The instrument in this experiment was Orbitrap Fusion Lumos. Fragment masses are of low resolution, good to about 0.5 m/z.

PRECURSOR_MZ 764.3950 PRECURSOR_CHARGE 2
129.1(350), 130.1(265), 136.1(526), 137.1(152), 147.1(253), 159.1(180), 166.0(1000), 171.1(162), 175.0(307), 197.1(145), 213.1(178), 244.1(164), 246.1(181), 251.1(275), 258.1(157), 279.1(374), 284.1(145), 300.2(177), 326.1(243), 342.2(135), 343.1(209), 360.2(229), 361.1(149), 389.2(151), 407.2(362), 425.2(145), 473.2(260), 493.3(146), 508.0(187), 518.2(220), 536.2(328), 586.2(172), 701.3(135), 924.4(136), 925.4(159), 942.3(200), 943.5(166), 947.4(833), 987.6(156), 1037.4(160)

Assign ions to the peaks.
{"175.0": "y1", "360.2": "y3", "473.2": "y4", "586.2": "y5", "258.1": "b2", "701.3": "b5", "942.3": "b7", "342.2": "y3-H2O", "343.1": "y3-NH3", "1037.4": "b8-H2O", "536.2": "b9-H3PO4^2 or y9-H2O^2", "924.4": "y8-H2O or b7-H2O", "925.4": "b7-NH3 or y8-NH3"}

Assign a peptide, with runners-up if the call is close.
EKT[Phospho]FDKILIANR
Match confidence: good
Alternatives: -